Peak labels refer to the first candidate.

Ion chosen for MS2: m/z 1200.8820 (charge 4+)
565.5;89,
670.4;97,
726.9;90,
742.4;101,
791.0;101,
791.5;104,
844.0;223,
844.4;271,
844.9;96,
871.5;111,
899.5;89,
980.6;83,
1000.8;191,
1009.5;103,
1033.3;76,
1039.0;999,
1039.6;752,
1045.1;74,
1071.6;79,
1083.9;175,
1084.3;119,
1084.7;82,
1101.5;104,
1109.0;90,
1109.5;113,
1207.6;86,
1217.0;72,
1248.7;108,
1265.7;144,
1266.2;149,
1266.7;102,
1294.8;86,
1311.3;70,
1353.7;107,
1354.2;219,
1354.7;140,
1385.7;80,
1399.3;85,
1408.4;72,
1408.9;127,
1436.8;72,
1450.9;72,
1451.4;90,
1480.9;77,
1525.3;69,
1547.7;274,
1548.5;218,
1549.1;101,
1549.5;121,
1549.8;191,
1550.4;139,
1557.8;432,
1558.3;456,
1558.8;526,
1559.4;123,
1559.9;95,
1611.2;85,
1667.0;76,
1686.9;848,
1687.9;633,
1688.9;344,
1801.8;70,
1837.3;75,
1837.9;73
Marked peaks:
* 742.4 = y3
* 871.5 = y4
* 1101.5 = y6
* 1248.7 = y7
* 1686.9 = y11
* 844.0 = y11 2+
* 1801.8 = y12
* 1611.2 = y25 2+
* 565.5 = b4 2+
* 670.4 = b6 2+
* 726.9 = b7 2+
* 980.6 = b11 2+
* 1009.5 = b12 2+
* 1109.5 = b14 2+
* 1266.2 = b17 2+
* 1558.3 = b22 2+
* 1039.0 = b22 3+
* 1071.6 = b23 3+
* 1408.4 = b31 3+
* 1450.9 = b32 3+
* 1549.1 = b22-H2O 2+
* 791.0 = b8 2+ or y17 3+
* 1000.8 = b21 3+ or y5
* 1687.9 = y11 M+1
Putative peptide: (tmtpro)-TYQK(tmtpro)PIIQSEYGAETIVGFHQDPPLMFTEEYQK(tmtpro) (99%)
Elemental formula: C202[13C]21H338N44[15N]6O64S; Theoretical neutral mass: 4799.4978 Da; Error: +0.2 ppm; Source protein: Beta-glucuronidase (GUSB, H9YYQ3); Protein positions: 531-563; Species: Macaca mulatta; Observed mass: 4799.499 Da

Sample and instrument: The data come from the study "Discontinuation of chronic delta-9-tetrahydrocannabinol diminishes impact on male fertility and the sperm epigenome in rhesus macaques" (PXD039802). Sample from Macaca mulatta. Conditions of this sample: run type: fraction series; material: seminal fluid; mixed conditions: pre-THC, moderate THC, heavy THC and post-discontinuation samples plus pooled reference. Enzymatic digestion was performed using trypsin. Instrument = Orbitrap Fusion. The fragment scans are low resolution (about ±0.5 m/z).